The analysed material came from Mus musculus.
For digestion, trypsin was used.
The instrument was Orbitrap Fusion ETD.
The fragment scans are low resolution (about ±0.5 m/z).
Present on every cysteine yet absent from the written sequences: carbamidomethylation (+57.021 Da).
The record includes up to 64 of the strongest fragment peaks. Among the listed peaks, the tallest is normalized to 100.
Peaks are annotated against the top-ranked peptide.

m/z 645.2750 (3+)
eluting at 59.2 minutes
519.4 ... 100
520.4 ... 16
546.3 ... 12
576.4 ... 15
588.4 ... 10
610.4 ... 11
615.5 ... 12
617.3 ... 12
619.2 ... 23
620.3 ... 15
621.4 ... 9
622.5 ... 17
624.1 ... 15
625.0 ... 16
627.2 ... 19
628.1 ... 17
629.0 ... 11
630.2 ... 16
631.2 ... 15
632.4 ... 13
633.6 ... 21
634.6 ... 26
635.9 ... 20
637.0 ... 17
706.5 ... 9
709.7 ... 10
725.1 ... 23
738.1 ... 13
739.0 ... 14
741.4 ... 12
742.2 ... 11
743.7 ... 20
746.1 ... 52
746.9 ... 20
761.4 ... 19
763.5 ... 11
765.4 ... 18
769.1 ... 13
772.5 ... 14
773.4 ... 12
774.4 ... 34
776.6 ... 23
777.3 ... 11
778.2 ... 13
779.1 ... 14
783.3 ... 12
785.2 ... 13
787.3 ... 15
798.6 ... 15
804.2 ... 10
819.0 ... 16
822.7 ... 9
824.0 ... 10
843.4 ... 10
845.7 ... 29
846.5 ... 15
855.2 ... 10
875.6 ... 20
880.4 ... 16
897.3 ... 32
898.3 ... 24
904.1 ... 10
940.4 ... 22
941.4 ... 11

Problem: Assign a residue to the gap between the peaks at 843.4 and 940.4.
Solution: They sit 97.0 apart, and that matches proline (P) (residue mass 97.1).

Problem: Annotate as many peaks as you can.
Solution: 519.4 y9(2+), 546.3 b9(2+), 576.4 y10(2+), 706.5 y12(2+), 772.5 y6, 783.3 b6, 843.4 y7, 897.3 b7, 940.4 y8, 941.4 y8 isotope

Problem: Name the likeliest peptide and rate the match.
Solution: MLYDMENPPADDYFGR - very strong

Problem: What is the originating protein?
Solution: Lipoma-preferred partner homolog (Lpp, Q8BFW7), residues 401 to 416.

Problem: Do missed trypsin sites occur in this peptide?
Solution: Zero missed sites.

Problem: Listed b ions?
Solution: b6, b7 and b9.